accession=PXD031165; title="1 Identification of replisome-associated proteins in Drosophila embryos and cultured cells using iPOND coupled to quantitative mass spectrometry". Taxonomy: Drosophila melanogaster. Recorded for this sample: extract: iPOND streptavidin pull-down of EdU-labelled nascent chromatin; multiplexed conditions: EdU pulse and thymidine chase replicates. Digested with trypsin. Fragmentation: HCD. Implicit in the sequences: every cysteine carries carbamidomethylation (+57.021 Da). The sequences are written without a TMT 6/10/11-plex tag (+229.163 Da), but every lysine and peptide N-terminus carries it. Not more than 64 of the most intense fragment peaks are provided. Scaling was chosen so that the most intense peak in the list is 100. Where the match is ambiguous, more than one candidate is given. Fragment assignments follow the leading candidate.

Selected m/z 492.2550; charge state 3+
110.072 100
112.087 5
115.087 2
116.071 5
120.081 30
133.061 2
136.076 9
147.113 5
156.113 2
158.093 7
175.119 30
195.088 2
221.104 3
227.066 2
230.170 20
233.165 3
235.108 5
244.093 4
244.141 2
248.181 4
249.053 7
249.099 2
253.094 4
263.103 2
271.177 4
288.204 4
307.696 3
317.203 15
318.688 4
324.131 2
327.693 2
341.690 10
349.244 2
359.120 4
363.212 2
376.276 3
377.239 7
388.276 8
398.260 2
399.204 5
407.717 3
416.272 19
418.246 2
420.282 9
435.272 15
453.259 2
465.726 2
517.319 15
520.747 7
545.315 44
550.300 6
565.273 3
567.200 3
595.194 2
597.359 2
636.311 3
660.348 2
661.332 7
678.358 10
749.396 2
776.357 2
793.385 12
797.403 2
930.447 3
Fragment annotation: y1 +R = 175.119 | y2 +L = 288.204 | y3 +F = 435.272 | y4 +D = 550.300 | y5 +Q = 678.358 | y6 +D = 793.385 | y7 +H = 930.447 | y7^2+ = 465.726 | b1 +S = 317.203 | b2 +V = 416.272 | b3 +E = 545.315 | b4^2+ +H = 341.690 | b5 +D = 797.403 | b5^2+ = 399.204 | b7^2+ +QD = 520.747 | y1-NH3 = 158.093 | y2-NH3 = 271.177 | y3-NH3 = 418.246 | y5-H2O = 660.348 | y5-NH3 = 661.332 | y6-NH3 = 776.357 | b2-H2O = 398.260 | a2 = 388.276 | a3 = 517.319 | internal-DF-CO = 235.108 | internal-DQ = 244.093 | internal-HD = 253.094 | internal-DF = 263.103 | internal-DQD = 359.120 | Imm-H = 110.072 | Imm-R-NH3 = 112.087 | Imm-F = 120.081 | cleaved tag = 230.170
Match: SVEHDQDFLR (0.99)
Elemental formula: C61[13C]4H100N17[15N]O21; Error: +1.1 ppm; Bonds covered: 9 of 9; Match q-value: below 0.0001; Species: Drosophila melanogaster; Measured neutral mass: 1473.743 Da; Order not fixed by the main ion series: none